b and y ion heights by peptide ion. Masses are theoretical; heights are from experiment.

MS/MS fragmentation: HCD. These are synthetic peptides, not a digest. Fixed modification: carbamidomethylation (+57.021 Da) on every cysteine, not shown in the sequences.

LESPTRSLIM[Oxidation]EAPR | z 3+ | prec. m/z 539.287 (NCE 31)
  m/z 175.119 I 2 "y(1)"
  m/z 243.134 I 28 "b(2)"
  m/z 272.172 I 2 "y(2)"
  m/z 310.147 I 2 "y(5)++"
  m/z 330.166 I 4 "b(3)"
  m/z 343.209 I 6 "y(3)"
  m/z 366.689 I 2 "y(6)++"
  m/z 472.251 I 6 "y(4)"
  m/z 595.322 I 3 "y(10)++"
  m/z 619.287 I 8 "y(5)"
  m/z 643.848 I 33 "y(11)++"
  m/z 687.364 I 100 "y(12)++"
  m/z 732.371 I 2 "y(6)"
  m/z 751.885 I 22 "y(13)++"
  m/z 884.484 I 3 "b(8)"

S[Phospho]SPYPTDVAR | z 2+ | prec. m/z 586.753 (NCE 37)
  m/z 175.119 I 12 "y(1)"
  m/z 246.156 I 2 "y(2)"
  m/z 329.680 I 14 "y(6)++"
  m/z 345.224 I 18 "y(3)"
  m/z 352.090 I 1 "b(3)"
  m/z 411.211 I 1 "y(7)++"
  m/z 460.251 I 4 "y(4)"
  m/z 561.299 I 9 "y(5)"
  m/z 658.352 I 100 "y(6)"
  m/z 821.415 I 66 "y(7)"
  m/z 918.468 I 12 "y(8)"
  m/z 1005.500 I 1 "y(9)"

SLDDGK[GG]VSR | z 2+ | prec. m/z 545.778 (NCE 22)
  m/z 175.119 I 8 "y(1)"
  m/z 201.123 I 40 "b(2)"
  m/z 262.151 I 19 "y(2)"
  m/z 316.150 I 17 "b(3)"
  m/z 361.219 I 15 "y(3)"
  m/z 431.177 I 10 "b(4)"
  m/z 445.720 I 49 "y(7)++"
  m/z 502.262 I 9 "y(8)++"
  m/z 603.357 I 5 "y(4)"
  m/z 660.379 I 24 "y(5)"
  m/z 730.337 I 10 "b(6)"
  m/z 775.406 I 25 "y(6)"
  m/z 829.405 I 13 "b(7)"
  m/z 890.433 I 100 "y(7)"
  m/z 916.437 I 5 "b(8)"

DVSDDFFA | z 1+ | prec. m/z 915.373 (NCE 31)
  m/z 215.103 I 100 "b(2)"
  m/z 237.123 I 41 "y(2)"
  m/z 302.135 I 37 "b(3)"
  m/z 417.162 I 30 "b(4)"
  m/z 532.189 I 80 "b(5)"
  m/z 679.257 I 35 "b(6)"

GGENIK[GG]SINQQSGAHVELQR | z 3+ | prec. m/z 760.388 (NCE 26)
  m/z 115.050 I 2 "b(2)"
  m/z 175.119 I 6 "y(1)"
  m/z 244.093 I 7 "b(3)"
  m/z 303.178 I 3 "y(2)"
  m/z 358.136 I 20 "b(4)"
  m/z 391.219 I 8 "y(6)++"
  m/z 416.262 I 5 "y(3)"
  m/z 455.249 I 6 "y(8)++"
  m/z 471.220 I 18 "b(5)"
  m/z 498.765 I 8 "y(9)++"
  m/z 545.304 I 10 "y(4)"
  m/z 562.794 I 6 "y(10)++"
  m/z 626.823 I 6 "y(11)++"
  m/z 644.373 I 8 "y(5)"
  m/z 683.845 I 34 "y(12)++"
  m/z 713.358 I 25 "b(6)"
  m/z 714.347 I 7 "b(13)++"
  m/z 740.387 I 22 "y(13)++"
  m/z 781.432 I 10 "y(6)"
  m/z 783.903 I 100 "y(14)++"
  m/z 800.390 I 7 "b(7)"
  m/z 818.395 I 4 "b(15)++"
  m/z 867.930 I 2 "b(16)++"
  m/z 904.972 I 98 "y(15)++"
  m/z 909.490 I 9 "y(8)"
  m/z 913.474 I 6 "b(8)"
  m/z 932.451 I 2 "b(17)++"
  m/z 961.514 I 15 "y(16)++"
  m/z 996.522 I 15 "y(9)"
  m/z 1018.535 I 7 "y(17)++"
  m/z 1053.022 I 2 "b(19)++"
  m/z 1124.581 I 5 "y(10)"

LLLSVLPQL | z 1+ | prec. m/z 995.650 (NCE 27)
  m/z 227.175 I 10 "b(2)"
  m/z 260.160 I 5 "y(2)"
  m/z 340.259 I 12 "b(3)"
  m/z 357.213 I 100 "y(3)"
  m/z 427.292 I 7 "b(4)"
  m/z 470.297 I 32 "y(4)"
  m/z 526.360 I 41 "b(5)"
  m/z 639.444 I 10 "b(6)"
  m/z 769.482 I 1 "y(7)"

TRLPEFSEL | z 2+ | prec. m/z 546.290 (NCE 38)
  m/z 132.102 I 43 "y(1)"
  m/z 258.156 I 19 "b(2)"
  m/z 261.145 I 3 "y(2)"
  m/z 299.171 I 2 "b(5)++"
  m/z 348.177 I 2 "y(3)"
  m/z 371.240 I 24 "b(3)"
  m/z 468.293 I 3 "b(4)"
  m/z 597.336 I 100 "b(5)"
  m/z 744.404 I 32 "b(6)"
  m/z 831.436 I 27 "b(7)"
  m/z 960.479 I 27 "b(8)"